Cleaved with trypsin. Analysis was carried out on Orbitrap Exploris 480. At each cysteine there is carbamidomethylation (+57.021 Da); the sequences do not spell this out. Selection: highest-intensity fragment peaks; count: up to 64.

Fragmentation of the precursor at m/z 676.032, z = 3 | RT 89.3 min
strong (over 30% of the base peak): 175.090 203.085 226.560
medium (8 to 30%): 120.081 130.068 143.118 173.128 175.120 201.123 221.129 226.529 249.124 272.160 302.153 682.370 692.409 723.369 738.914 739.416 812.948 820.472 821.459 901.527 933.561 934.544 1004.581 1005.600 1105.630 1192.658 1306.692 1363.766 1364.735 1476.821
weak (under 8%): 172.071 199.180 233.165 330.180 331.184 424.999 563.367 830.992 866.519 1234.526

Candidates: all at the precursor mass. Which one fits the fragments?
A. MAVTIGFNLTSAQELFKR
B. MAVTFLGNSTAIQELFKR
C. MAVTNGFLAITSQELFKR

B, i.e. MAVTFLGNSTAIQELFKR.

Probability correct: 0.99
Annotation:
120.081  immonium F
172.071  internal GN
173.128  internal VT-28
175.090  a2
175.120  y1
201.123  internal VT
203.085  b2
221.129  internal TF-28
249.124  internal TF
272.160  internal AVT
302.153  b3
563.367  y4
682.370  y12^2
692.409  y5
738.914  y13^2
739.416  y13^2 M+1
820.472  y6
933.561  y7
1004.581  y8
1105.630  y9
1192.658  y10
1306.692  y11
1476.821  y13